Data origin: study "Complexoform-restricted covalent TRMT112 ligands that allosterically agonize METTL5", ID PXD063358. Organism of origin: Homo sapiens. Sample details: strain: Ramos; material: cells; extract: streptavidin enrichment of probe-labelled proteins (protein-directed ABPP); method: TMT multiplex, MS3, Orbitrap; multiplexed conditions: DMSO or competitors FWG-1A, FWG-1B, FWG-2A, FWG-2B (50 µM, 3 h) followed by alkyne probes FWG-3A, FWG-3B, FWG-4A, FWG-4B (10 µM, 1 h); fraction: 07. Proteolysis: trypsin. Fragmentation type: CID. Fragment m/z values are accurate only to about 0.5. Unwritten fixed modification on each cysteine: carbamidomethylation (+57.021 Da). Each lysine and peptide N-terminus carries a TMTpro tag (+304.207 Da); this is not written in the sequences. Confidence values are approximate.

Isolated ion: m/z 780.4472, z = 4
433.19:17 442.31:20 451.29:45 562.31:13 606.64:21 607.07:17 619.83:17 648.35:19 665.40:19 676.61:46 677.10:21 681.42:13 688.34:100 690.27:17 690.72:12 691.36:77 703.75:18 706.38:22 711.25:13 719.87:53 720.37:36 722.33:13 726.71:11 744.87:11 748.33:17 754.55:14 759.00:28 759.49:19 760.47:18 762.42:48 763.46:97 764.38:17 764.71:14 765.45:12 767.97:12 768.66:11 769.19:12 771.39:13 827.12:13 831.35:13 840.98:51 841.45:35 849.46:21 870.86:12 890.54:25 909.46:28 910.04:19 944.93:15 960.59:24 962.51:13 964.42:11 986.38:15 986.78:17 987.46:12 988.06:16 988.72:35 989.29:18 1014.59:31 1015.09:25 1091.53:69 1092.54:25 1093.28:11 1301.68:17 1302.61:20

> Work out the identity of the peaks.
y1 at 451.29; y2^2 at 442.31; y10^2 at 909.46; y12^2 at 1014.59; b3 at 748.33; b4 at 849.46; b5 at 962.51; b6 at 1091.53; b8 at 1301.68; b4-18 at 831.35; b1 or y1-18 at 433.19; b9^2 or y13^3 at 719.87; y9^2 or b11^2 at 840.98; b6 isotope at 1092.54

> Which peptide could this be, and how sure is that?
QWETLEPLHLEAENQIKK (secure)

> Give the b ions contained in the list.
b3, b4, b5, b6 and b8.

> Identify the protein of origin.
Nesprin-2 (SYNE2, Q8WXH0), residues 2712 to 2729.

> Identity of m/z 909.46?
m/z: 909.46 | Ion: y10^2 | Description: the last 10 residues (HLEAENQIKK), charge 2+

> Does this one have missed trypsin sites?
1, after K17.